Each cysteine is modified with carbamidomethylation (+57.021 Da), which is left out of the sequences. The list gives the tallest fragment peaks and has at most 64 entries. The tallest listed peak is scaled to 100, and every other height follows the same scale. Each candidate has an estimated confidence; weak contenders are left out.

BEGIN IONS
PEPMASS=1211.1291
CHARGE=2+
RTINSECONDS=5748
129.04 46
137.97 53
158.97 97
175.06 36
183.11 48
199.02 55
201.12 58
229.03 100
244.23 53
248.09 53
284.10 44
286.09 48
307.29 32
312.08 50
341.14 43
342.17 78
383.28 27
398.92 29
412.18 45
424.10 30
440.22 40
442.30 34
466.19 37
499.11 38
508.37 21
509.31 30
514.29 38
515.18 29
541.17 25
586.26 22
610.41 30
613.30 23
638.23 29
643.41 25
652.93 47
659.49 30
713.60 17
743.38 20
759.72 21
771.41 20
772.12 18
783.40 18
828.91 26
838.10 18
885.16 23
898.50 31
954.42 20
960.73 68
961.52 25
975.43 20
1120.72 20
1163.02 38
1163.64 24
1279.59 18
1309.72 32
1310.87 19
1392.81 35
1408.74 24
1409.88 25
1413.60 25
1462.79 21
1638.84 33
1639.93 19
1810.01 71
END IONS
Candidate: (ac)-SVLGDVGITEVFSDRADLSGITK [90%]
Mods: acetylation on the N-terminus
Elemental formula: C105H173N27O38
Theoretical neutral mass: 2420.2435 Da
Share of listed intensity explained: 29%
From protein: Alpha-1-antiproteinase (SERPINA1, P34955)
Residues: 323-345
Residues the ladder does not order: S1-V2, G4-D5, G7-I8, T9-E10, F12-D14, R15-I21, T22-K23
Matched peaks: 248.09 = y2+ | 960.73 = y9+ | 1309.72 = y12+ | 1408.74 = y13+ | 1638.84 = y15+ | 954.42 = y18++ | 229.03 = b2+ | 342.17 = b3+ | 514.29 = b5+ | 613.30 = b6+ | 783.40 = b8+ | 129.04 = y1-H2O+ | 201.12 = a2+ | 1310.87 = y12+ M+1 | 1409.88 = y13+ M+1 | 1639.93 = y15+ M+1

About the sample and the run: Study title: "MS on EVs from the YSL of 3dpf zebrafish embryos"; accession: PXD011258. Sample organism: Danio rerio. Protein cleavage by trypsin. Acquisition details: instrument LTQ Orbitrap, fragmentation HCD. MS2 resolution: low (0.5 m/z tolerance).